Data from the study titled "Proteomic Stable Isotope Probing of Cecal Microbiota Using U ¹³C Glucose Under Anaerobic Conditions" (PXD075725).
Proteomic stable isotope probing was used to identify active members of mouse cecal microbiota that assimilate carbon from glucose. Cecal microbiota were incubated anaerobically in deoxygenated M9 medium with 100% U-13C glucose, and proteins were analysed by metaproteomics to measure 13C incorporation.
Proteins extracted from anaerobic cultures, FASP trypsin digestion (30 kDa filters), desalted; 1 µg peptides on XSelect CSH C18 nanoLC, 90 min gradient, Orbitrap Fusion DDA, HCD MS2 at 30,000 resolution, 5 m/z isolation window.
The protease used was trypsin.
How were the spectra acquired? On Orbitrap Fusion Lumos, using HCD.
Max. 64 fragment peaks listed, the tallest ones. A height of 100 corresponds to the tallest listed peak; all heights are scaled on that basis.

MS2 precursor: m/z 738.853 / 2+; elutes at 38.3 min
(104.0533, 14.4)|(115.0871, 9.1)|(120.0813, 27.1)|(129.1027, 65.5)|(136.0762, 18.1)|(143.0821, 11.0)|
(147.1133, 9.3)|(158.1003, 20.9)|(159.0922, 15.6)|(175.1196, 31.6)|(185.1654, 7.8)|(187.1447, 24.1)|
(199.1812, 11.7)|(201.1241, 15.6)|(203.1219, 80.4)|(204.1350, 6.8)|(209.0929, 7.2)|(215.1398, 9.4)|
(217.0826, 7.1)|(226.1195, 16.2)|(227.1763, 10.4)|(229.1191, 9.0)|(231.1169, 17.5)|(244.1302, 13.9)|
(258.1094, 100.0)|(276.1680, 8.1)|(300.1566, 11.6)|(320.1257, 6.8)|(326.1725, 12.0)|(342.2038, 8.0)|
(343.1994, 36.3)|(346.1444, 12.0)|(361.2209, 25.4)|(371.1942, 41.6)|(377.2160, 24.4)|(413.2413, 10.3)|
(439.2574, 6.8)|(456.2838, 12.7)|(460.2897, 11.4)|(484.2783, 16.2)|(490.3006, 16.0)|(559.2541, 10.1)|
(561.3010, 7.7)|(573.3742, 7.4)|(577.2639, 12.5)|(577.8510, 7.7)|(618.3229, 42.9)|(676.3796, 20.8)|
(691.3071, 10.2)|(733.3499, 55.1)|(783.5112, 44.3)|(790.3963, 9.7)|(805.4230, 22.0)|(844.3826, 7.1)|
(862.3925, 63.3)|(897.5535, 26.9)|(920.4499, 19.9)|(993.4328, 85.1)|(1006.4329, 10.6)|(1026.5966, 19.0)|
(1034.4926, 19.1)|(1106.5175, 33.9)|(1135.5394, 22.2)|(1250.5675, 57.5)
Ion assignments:
y1+ 175.1196
y3+ 361.2209
y5+ 561.3010
y6+ 618.3229
y7+ 733.3499
y8+ 862.3925
y9+ 993.4328
y10+ 1106.5175
b2+ 143.0821
b3+ 258.1094
b4+ 371.1942
b5+ 484.2783
y8-H2O+ 844.3826
a2+ 115.0871
a4+ 343.1994
a5+ 456.2838
ADL internal 300.1566
DLL internal 342.2038
ADLL internal 413.2413
imm. M 104.0533
Matches: {"AADLLMEN[Deamidated]GAESVR": "very high"}
Modified residues: deamidation on N8 | Formula: C60H101N17O24S | Theoretical neutral mass: 1475.6926 Da | Share of listed intensity explained: 43% | Bond coverage: 10 of 13 | Residues whose order the peaks leave open: A10-E11, S12-V13